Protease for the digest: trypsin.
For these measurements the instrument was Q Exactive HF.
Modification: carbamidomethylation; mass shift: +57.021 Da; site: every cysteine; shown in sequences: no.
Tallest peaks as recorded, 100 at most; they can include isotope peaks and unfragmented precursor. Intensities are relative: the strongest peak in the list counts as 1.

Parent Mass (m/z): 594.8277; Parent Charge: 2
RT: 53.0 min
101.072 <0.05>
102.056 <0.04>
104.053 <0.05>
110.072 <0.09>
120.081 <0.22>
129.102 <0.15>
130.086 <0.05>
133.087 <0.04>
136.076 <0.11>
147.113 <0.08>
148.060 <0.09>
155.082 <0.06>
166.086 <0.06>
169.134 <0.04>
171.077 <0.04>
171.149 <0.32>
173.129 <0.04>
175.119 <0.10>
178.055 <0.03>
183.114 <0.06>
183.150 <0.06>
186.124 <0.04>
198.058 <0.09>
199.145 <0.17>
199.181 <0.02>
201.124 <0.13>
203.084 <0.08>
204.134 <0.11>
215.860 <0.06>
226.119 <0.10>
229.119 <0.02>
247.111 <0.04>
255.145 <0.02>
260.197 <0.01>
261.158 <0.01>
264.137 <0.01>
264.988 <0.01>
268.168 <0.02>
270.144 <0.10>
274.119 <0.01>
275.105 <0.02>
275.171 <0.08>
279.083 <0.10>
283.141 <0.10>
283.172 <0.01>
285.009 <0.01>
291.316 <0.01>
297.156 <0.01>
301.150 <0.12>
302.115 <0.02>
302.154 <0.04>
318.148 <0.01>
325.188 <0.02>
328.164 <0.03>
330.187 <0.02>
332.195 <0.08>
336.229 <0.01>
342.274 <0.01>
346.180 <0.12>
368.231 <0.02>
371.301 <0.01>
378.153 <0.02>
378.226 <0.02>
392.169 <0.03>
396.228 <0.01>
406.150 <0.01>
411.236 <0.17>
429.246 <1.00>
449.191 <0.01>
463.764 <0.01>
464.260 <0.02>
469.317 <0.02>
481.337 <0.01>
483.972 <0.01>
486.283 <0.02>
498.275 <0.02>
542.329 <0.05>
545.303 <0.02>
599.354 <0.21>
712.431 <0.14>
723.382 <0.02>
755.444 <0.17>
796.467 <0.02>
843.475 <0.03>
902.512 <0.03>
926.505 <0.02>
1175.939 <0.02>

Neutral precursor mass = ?
Applying (m/z − 1.00728) × 2 yields 1187.641 Da.

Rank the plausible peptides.
VVM(ox)MIGLPGAGK [0.98]

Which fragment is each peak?
104.053 immonium M, 129.102 y1-H2O, 130.086 y1-NH3, 147.113 y1, 155.082 internal PG, 171.149 a2, 186.124 y2-H2O, 199.145 b2, 204.134 y2, 226.119 internal PGA, 247.111 internal VM(ox), 268.168 internal GLP, 275.171 y3, 279.083 internal M(ox)M, 283.141 internal PGAG, 302.154 internal MIG, 325.188 internal GLPG, 328.164 b3-H2O, 332.195 y4, 346.180 b3, 378.153 internal VM(ox)M, 392.169 internal M(ox)MI, 429.246 y5, 449.191 internal M(ox)MIG, 542.329 y6, 599.354 y7, 712.431 y8, 843.475 y9

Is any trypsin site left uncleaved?
None.

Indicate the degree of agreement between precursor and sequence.
The theoretical m/z is 594.8276, which gives an error of +0.2 ppm.

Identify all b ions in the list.
b2 and b3.